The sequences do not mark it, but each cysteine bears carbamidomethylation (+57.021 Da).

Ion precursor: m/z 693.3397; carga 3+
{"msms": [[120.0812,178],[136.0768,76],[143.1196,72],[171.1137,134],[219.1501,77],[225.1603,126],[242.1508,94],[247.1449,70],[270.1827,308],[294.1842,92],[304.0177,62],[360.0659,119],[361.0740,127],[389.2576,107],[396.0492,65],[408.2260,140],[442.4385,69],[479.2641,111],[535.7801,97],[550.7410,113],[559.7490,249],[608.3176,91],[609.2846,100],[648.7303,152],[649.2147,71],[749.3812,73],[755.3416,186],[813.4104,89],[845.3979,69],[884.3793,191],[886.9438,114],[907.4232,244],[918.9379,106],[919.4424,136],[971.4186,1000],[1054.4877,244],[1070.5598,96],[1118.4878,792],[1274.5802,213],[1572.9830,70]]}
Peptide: GAIFEEM[Oxidation]LTPLHM[Oxidation]SQSVR (0.60)
Neutral mass: 2076.997 Da
Annotated peaks:
m/z 120.0812: imm F
m/z 242.1508: b3
m/z 535.7801: y9++
m/z 845.3979: y14++
m/z 886.9438: y15-CH4SO++
m/z 907.4232: b8
m/z 918.9379: y15++
m/z 919.4424: y15++ isotope
m/z 1070.5598: y9
Another precursor seems to contribute: LGVFSEM[Oxidation]EANFK, charge 2, m/z 694.33; its peaks: b2 171.1137, b3 270.1827, y2 294.1842, y3 408.2260, y4 479.2641, y6 755.3416, y7 884.3793, y8 971.4186, y9 1118.4878, y11 1274.5802

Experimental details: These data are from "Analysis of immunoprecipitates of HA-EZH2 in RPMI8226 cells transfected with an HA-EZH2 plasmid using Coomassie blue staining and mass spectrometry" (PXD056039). The material is from Homo sapiens. Sample conditions: strain: RPMI8226; material: myeloma cell line immunoprecipitate; genotype: transfected with HA-EZH2 plasmid; treatment: anti-HA immunoprecipitation (bait HA-EZH2); extract: anti-HA immunoprecipitate, SDS-PAGE gel band, trypsin digest. Proteins were digested with trypsin. Instrument: LTQ Orbitrap, HCD.